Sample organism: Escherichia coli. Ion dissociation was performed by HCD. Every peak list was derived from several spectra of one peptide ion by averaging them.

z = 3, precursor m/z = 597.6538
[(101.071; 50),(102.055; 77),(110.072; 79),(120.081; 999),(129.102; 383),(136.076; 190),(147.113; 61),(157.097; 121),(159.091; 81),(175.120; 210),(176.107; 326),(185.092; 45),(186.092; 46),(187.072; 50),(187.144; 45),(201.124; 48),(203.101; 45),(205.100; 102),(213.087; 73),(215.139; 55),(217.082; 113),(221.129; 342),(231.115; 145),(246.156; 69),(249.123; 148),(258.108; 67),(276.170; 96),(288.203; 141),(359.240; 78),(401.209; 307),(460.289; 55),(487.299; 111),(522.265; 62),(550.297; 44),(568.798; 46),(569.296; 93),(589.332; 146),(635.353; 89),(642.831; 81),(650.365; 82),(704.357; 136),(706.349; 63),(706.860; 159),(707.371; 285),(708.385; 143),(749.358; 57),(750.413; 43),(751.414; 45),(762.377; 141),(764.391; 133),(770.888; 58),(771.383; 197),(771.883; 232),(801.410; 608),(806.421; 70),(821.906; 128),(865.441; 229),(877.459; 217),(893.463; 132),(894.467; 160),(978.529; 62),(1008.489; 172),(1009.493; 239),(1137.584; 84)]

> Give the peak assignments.
- immonium E, 102.055
- immonium F, 120.081
- y1, 175.120
- y2, 276.170
- y7(2+), 401.209
- y4, 460.289
- y5, 589.332
- y6, 704.357
- y7, 801.410
- b7, 806.421
- b8, 877.459

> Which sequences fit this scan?
SKVFIC[+57.0215]AAIPDELATR (prob. 0.99)